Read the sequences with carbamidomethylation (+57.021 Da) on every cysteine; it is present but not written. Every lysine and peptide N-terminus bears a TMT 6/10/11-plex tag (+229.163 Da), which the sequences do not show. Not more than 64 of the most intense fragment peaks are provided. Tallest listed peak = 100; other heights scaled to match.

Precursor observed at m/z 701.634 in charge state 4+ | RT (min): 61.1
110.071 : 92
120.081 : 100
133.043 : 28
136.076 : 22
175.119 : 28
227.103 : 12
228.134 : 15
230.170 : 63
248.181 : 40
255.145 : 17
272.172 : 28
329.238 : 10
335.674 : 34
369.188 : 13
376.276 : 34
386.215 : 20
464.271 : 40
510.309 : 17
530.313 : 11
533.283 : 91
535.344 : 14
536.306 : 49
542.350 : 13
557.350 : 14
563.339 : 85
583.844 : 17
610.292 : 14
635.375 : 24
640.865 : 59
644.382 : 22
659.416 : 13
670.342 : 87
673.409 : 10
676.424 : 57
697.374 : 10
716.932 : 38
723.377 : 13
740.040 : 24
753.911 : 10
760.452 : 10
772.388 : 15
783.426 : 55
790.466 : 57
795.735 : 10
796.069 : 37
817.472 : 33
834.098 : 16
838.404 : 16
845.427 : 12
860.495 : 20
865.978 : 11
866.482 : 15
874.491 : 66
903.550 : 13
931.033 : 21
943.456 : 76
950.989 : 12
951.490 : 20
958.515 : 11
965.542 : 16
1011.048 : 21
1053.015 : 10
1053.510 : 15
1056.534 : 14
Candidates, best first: {"SFVLNLGKDSNNLCLHFNPR": "99%"}
Mods: only the fixed ones | Source protein: Galectin-1 (Lgals1, P16045) | Organism: Mus musculus | Stretches of unproven order: S1-F2, G7-K8
Fragment assignments:
110.071 : 92 = Imm-H
120.081 : 100 = Imm-F
133.043 : 28 = Imm-C(cam)
136.076 : 22 = n/a
175.119 : 28 = y1
227.103 : 12 = n/a
228.134 : 15 = int LN
230.170 : 63 = tag ion
248.181 : 40 = n/a
255.145 : 17 = y2-NH3
272.172 : 28 = y2
329.238 : 10 = n/a
335.674 : 34 = y5++
369.188 : 13 = y3-NH3
376.276 : 34 = n/a
386.215 : 20 = y3
464.271 : 40 = b2
510.309 : 17 = n/a
530.313 : 11 = int GKD
533.283 : 91 = y4
535.344 : 14 = a3
536.306 : 49 = n/a
542.350 : 13 = n/a
557.350 : 14 = n/a
563.339 : 85 = b3
583.844 : 17 = n/a
610.292 : 14 = n/a
635.375 : 24 = n/a
640.865 : 59 = n/a
644.382 : 22 = n/a
659.416 : 13 = b8++
670.342 : 87 = y5
673.409 : 10 = n/a
676.424 : 57 = b4
697.374 : 10 = prec-NH3++++
716.932 : 38 = b9++
723.377 : 13 = n/a
740.040 : 24 = n/a
753.911 : 10 = n/a
760.452 : 10 = b10++
772.388 : 15 = n/a
783.426 : 55 = y6
790.466 : 57 = b5
795.735 : 10 = n/a
796.069 : 37 = n/a
817.472 : 33 = b11++
834.098 : 16 = n/a
838.404 : 16 = n/a
845.427 : 12 = n/a
860.495 : 20 = n/a
865.978 : 11 = b12-NH3++
866.482 : 15 = b12-NH3++ iso1
874.491 : 66 = b12++
903.550 : 13 = b6
931.033 : 21 = b13++
943.456 : 76 = y7
950.989 : 12 = y14++
951.490 : 20 = y14++ iso1
958.515 : 11 = n/a
965.542 : 16 = n/a
1011.048 : 21 = b14++
1053.015 : 10 = n/a
1053.510 : 15 = n/a
1056.534 : 14 = y8

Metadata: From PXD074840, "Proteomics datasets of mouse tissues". The sample was taken from Mus musculus. Sample details: strain: C57BL/6N; sex: male and female mixed in TMT set. The protease here was trypsin. MS instrument: Orbitrap Exploris 240 | fragmentation: HCD.